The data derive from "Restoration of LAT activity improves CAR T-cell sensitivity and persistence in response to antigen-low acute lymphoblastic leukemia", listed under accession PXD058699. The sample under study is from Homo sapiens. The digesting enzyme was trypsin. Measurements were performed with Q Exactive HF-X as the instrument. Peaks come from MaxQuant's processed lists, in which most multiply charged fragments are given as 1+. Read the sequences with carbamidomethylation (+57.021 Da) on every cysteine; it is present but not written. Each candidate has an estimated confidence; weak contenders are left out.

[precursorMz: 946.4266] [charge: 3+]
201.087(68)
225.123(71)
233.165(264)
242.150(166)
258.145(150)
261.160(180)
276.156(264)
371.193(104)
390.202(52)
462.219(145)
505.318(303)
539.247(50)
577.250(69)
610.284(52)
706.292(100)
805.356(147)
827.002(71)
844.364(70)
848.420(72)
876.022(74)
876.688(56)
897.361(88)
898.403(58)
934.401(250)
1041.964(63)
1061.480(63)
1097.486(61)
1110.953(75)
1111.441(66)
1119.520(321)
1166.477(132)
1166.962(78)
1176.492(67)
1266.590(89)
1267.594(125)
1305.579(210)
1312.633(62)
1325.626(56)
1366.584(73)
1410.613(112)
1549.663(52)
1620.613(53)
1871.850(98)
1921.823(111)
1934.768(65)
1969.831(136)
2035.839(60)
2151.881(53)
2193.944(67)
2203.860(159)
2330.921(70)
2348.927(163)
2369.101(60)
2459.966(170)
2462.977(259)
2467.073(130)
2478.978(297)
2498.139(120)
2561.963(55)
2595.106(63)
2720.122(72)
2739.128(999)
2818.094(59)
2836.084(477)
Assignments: 505.32 [y4], 1061.48 [y8], 1176.49 [y9 +D], 1410.61 [y11 +PH], 1969.83 [y16], 1041.96 [y17^2 +L], 2467.07 [y21], 242.15 [b2 +LQ], 371.19 [b3 +E], 1166.96 [b20^2], 1312.63 [y11-H3PO4], 1871.85 [y16-H3PO4], 2193.94 [y18-NH3], 1097.49 [y18-NH3^2], 2369.10 [y21-H3PO4], 2498.14 [y22-H3PO4], 225.12 [b2-NH3], 539.25 [b5-NH3], 610.28 [b6-NH3]
Matches:
- LQEANAQLAEQACPHDVEM(ox)T(ph)PVQR(+6) (0.90)
Chemical formula: C107[13C]6H184N35O44PS2 | Bonds covered: 8 of 23 | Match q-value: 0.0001 | Protein match: Lethal(2) giant larvae protein homolog 1 (LLGL1, Q15334) | Protein positions: 685-708 | Taxon: Homo sapiens | Measured neutral mass: 2836.258 Da | Residues whose order the peaks leave open: L1-Q2, A4-Q7, A9-C13, P14-H15, V17-T20, P21-R24